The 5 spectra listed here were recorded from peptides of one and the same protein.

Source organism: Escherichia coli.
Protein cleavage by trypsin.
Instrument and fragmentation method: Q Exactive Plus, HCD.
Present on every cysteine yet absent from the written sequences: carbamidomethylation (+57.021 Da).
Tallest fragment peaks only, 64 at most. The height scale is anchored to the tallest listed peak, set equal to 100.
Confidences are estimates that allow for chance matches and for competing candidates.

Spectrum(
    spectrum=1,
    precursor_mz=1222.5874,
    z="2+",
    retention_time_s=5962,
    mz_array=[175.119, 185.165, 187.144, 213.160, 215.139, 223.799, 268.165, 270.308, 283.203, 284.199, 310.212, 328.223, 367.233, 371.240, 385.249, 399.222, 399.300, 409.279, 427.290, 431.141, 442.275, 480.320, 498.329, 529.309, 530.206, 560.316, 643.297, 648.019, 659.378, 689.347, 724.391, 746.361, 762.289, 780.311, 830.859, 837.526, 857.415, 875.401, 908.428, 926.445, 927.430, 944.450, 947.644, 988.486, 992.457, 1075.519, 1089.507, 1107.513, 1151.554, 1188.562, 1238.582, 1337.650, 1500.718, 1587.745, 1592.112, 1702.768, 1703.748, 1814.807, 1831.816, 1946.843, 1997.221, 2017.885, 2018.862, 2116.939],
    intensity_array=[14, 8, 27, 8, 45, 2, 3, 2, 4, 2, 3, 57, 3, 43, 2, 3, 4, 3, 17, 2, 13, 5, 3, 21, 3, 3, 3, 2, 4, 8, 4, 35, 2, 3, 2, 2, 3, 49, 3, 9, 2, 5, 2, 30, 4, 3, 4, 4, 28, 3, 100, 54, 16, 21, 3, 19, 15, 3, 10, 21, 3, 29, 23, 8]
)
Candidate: TILVADEDSYVSYIEGCSAPVR
Match confidence: high, 99%
Matched peaks: y1+ = 175.119, internal LV-CO = 185.165, a2+ = 187.144, internal LV = 213.160, b2+ = 215.139, internal APV = 268.165, internal LVA = 284.199, b3-H2O+ = 310.212, b3+ = 328.223, y3+ = 371.240, internal LVAD = 399.222, b4-H2O+ = 409.279, b4+ = 427.290, internal ADED = 431.141, y4+ = 442.275, b5-H2O+ = 480.320, b5+ = 498.329, y5+ = 529.309, y6+ = 689.347, b7-H2O+ = 724.391, y7+ = 746.361, b8+ = 857.415, y8+ = 875.401, b9-H2O+ = 926.445, b9+ = 944.450, y9+ = 988.486, b10-H2O+ = 1089.507, b10+ = 1107.513, y10+ = 1151.554, b11-H2O+ = 1188.562, y11+ = 1238.582, y12+ = 1337.650, y13+ = 1500.718, y14+ = 1587.745, y15+ = 1702.768, y16-NH3+ = 1814.807, y16+ = 1831.816, y17+ = 1946.843, y18+ = 2017.885, y19+ = 2116.939

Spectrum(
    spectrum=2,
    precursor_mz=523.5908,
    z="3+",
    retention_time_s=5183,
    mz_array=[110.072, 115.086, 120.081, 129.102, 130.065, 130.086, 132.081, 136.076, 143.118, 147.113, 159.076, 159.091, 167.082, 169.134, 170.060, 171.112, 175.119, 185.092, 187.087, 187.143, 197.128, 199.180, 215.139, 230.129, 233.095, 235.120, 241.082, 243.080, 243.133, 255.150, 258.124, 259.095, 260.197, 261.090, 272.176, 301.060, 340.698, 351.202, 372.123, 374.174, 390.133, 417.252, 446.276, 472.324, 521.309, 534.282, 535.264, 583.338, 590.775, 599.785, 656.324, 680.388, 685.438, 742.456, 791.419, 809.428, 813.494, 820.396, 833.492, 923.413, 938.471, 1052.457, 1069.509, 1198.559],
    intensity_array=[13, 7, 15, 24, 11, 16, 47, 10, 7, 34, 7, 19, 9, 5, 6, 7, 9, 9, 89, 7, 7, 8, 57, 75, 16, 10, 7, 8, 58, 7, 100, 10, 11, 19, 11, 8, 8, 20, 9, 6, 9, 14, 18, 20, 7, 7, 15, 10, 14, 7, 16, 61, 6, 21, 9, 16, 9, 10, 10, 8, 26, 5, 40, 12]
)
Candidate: AWLEMEEPHWLK
Match confidence: high, 99%
Matched peaks: Imm-H = 110.072, y1-H2O+ = 129.102, y1-NH3+ = 130.086, y1+ = 147.113, Imm-W = 159.091, internal LE-CO = 215.139, a2+ = 230.129, internal EM-CO = 233.095, internal PH = 235.120, internal EE-H2O = 241.082, internal EM-H2O = 243.080, internal LE = 243.133, b2+ = 258.124, internal EE = 259.095, y2+ = 260.197, internal EM = 261.090, y5++ = 340.698, internal EME-H2O = 372.123, internal LEM = 374.174, internal EME = 390.133, y3+ = 446.276, internal PHWL = 534.282, y8++ = 535.264, y4+ = 583.338, y9-H2O++ = 590.775, y9++ = 599.785, y10++ = 656.324, y5+ = 680.388, y6-H2O+ = 791.419, y6+ = 809.428, y7+ = 938.471, y8+ = 1069.509, y9+ = 1198.559

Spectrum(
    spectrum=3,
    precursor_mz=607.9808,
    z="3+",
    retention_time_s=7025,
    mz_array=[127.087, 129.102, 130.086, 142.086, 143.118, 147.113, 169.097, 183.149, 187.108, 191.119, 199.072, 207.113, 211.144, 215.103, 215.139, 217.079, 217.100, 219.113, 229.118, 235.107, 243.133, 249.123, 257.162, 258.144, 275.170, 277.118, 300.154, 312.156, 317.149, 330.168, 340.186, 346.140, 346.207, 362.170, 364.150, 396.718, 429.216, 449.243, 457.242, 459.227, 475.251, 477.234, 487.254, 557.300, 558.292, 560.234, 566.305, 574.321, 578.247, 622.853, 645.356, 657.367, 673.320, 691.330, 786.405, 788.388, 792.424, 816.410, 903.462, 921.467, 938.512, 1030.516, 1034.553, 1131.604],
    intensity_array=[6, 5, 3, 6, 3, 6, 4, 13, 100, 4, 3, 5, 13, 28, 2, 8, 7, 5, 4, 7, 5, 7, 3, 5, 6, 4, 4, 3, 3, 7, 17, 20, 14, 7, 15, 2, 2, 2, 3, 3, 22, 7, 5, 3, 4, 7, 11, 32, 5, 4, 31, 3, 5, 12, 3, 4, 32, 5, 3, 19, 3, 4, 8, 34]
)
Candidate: DVFSELPLEFAVEAQK
Match confidence: high, 99%
Matched peaks: y1-H2O+ = 129.102, y1-NH3+ = 130.086, y1+ = 147.113, internal LP-CO = 183.149, a2+ = 187.108, internal FA-CO = 191.119, internal FS-CO = 207.113, internal LP = 211.144, b2+ = 215.103, internal EL-CO = 215.139, internal FA = 219.113, internal VE = 229.118, internal FS = 235.107, internal EL = 243.133, internal EF-CO = 249.123, y2-H2O+ = 257.162, y2-NH3+ = 258.144, y2+ = 275.170, internal EF = 277.118, internal AVE = 300.154, internal SEL-H2O = 312.156, internal SEL = 330.168, internal ELP = 340.186, internal FSE-H2O = 346.140, y3+ = 346.207, b3+ = 362.170, internal FSE = 364.150, y7++ = 396.718, y4-H2O+ = 457.242, y4+ = 475.251, internal FSEL = 477.234, internal PLEF = 487.254, internal PLEFA = 558.292, b5-H2O+ = 560.234, y10++ = 566.305, y5+ = 574.321, b5+ = 578.247, y11++ = 622.853, y6+ = 645.356, b6-H2O+ = 673.320, b6+ = 691.330, b7+ = 788.388, y7+ = 792.424, y8-H2O+ = 903.462, y8+ = 921.467, b9+ = 1030.516, y9+ = 1034.553, y10+ = 1131.604

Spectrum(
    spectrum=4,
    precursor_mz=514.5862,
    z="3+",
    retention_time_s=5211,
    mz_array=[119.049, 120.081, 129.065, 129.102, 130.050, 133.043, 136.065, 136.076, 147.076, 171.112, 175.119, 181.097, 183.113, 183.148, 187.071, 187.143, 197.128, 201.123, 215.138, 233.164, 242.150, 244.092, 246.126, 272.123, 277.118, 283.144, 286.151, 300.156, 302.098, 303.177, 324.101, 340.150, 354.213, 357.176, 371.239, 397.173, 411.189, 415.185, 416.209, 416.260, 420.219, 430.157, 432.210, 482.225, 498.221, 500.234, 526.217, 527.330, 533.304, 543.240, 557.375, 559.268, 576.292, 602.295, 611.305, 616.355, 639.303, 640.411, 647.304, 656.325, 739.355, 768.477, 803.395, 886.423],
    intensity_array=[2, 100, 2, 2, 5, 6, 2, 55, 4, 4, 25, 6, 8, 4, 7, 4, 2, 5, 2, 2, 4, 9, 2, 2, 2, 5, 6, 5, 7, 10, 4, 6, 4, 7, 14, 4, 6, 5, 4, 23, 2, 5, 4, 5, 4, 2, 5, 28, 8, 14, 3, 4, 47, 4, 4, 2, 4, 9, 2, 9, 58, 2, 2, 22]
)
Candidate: IGEDQLFYCLQR
Match confidence: high, 99%
Matched peaks: Imm-F = 120.081, Imm-C(cam) = 133.043, Imm-Y = 136.076, b2+ = 171.112, y1+ = 175.119, internal GE = 187.071, internal QL = 242.150, internal DQ = 244.092, y2-NH3+ = 286.151, b3+ = 300.156, internal GED = 302.098, y2+ = 303.177, internal YC = 324.101, internal DQL = 357.176, b4-H2O+ = 397.173, b4+ = 415.185, y3+ = 416.260, internal GEDQ = 430.157, b5-NH3+ = 526.217, b5+ = 543.240, y4-NH3+ = 559.268, y4+ = 576.292, b6-NH3+ = 639.303, b6+ = 656.325, y5+ = 739.355, b7+ = 803.395, y6+ = 886.423
Probably mixed in: EVEAAFEQLGVPVR, 3+, precursor 515.28. Ions: y3+ = 371.239, b5+ = 500.234, y5+ = 527.330, y6+ = 640.411, b6+ = 647.304, y7+ = 768.477

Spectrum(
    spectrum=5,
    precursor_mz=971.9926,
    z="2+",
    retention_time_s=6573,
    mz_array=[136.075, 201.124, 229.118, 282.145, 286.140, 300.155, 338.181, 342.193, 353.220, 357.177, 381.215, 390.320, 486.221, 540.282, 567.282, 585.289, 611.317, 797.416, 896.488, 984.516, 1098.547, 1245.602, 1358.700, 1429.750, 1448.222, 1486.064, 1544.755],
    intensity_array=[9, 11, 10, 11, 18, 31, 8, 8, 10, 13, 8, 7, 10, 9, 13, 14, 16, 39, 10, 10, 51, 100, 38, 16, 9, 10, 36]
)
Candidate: EVAVDAIFDSVSVATTYR
Match confidence: high, 99%
Matched peaks: Imm-Y = 136.075, a2+ = 201.124, b2+ = 229.118, b3-H2O+ = 282.145, internal AVD = 286.140, b3+ = 300.155, y2+ = 338.181, internal AVDA = 357.177, b4-H2O+ = 381.215, y4+ = 540.282, b6-H2O+ = 567.282, b6+ = 585.289, y5+ = 611.317, y7+ = 797.416, y8+ = 896.488, y10+ = 1098.547, y11+ = 1245.602, y12+ = 1358.700, y13+ = 1429.750, y14+ = 1544.755

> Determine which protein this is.
Iron-sulfur cluster assembly protein SufB (sufB, P77522).

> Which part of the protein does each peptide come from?
AWLEMEEPHWLK (66-77), EVAVDAIFDSVSVATTYR (139-156), TILVADEDSYVSYIEGCSAPVR (238-259), IGEDQLFYCLQR (440-451), DVFSELPLEFAVEAQK (469-484).

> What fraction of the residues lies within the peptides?
80 of 495 amino acid residues (16%).